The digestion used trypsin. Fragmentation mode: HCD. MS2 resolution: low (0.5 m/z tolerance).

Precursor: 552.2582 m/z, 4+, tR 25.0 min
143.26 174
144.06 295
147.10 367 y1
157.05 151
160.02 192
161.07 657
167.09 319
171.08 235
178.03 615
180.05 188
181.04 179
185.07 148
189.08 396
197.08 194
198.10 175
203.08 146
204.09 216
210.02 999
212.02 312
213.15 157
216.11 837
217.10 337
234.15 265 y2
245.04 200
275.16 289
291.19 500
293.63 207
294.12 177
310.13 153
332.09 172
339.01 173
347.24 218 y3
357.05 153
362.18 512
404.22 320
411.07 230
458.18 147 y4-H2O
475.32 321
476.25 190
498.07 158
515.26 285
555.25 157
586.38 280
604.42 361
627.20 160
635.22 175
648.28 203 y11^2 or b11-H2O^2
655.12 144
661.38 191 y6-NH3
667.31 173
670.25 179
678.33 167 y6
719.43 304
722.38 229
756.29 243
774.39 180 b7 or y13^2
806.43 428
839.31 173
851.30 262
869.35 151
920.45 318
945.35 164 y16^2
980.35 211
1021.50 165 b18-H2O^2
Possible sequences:
1. KTSQLTDHSE(+57.02)ETNSDELSK, probability 0.20
2. KTSQLTDHSEE(+57.02)TNSDELSK, probability 0.20
3. KTSQLTDH(+57.02)SEETNSDELSK, probability 0.15
4. (+57.02)-KTSQLTDHSEETNSDELSK, probability 0.05
5. another sequence or form, probability 0.40
Precursor neutral mass: 2205.004 Da